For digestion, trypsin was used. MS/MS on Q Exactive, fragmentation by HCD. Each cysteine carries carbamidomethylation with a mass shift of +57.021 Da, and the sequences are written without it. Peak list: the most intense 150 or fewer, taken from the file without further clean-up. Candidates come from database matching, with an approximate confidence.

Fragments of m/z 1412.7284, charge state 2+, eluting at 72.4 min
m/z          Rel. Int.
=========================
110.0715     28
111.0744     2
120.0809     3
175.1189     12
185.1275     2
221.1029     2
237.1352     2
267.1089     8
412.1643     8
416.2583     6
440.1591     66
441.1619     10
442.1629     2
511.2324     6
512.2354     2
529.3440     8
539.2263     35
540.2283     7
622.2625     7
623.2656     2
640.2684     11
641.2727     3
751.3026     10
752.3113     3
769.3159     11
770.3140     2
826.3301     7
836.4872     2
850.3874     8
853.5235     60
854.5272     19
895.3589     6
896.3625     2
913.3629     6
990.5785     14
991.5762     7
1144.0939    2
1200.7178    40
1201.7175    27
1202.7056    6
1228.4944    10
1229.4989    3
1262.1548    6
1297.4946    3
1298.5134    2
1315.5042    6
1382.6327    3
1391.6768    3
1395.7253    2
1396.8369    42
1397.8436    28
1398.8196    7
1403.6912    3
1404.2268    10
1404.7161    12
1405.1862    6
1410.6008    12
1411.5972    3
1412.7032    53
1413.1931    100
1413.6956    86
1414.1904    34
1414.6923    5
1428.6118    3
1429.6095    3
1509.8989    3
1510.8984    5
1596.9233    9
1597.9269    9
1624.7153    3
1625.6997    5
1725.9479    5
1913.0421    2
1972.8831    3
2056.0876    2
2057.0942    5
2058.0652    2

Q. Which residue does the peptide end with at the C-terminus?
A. Arginine, symbol R.

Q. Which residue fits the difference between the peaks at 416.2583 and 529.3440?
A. The step is 113.0857; leucine or isoleucine (L/I) has residue mass 113.0841 and matches it.

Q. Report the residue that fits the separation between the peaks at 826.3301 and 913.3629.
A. A gap of 87.0328 fits serine (S), residue mass 87.0320.

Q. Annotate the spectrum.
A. y1 +R = 175.1189; y4 +GAL = 416.2583; y5 +L = 529.3440; y8 +PQV = 853.5235; y9 +H = 990.5785; y11 +PL = 1200.7178; y13 +PV = 1396.8369; y14 +L = 1509.8989; y15 +S = 1596.9233; y19 = 2056.0876; b3 +[Acetyl]-MEH = 440.1591; b4 +V = 539.2263; b5 +T = 640.2684; b6 +E = 769.3159; b7 +G = 826.3301; b8 +S = 913.3629; b10 +WE = 1228.4944; b11 +S = 1315.5042; b12 +L = 1428.6118; b14 +PV = 1624.7153; y8-NH3 = 836.4872; b5-H2O = 622.2625; b6-H2O = 751.3026; b8-H2O = 895.3589; b11-H2O = 1297.4946; b12-H2O = 1410.6008; a3 = 412.1643; a4 = 511.2324; parent-H2O^2 = 1403.6912; parent-NH3^2 = 1404.2268; AL internal = 185.1275; HV internal = 237.1352; EH internal = 267.1089; Imm-H = 110.0715; Imm-H iso1 = 111.0744; b3 iso1 = 441.1619; b3 iso2 = 442.1629; a4 iso1 = 512.2354; b4 iso1 = 540.2283; b5-H2O iso1 = 623.2656; b5 iso1 = 641.2727; b6-H2O iso1 = 752.3113; b6 iso1 = 770.3140; y8 iso1 = 854.5272; b8-H2O iso1 = 896.3625; y9 iso1 = 991.5762; y11 iso1 = 1201.7175; b10 iso1 = 1229.4989; y13 iso1 = 1397.8436; b12-H2O iso1 = 1411.5972; b12 iso1 = 1429.6095; y15 iso1 = 1597.9269; y19 iso1 = 2057.0942

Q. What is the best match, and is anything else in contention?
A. [Acetyl]-MEHVTEGSWESLPVPLHPQVLGALR
Chance of being right: 0.99
Lower-ranked matches: nothing close

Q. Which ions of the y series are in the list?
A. y1, y4, y5, y8, y9, y11, y13, y14, y15 and y19.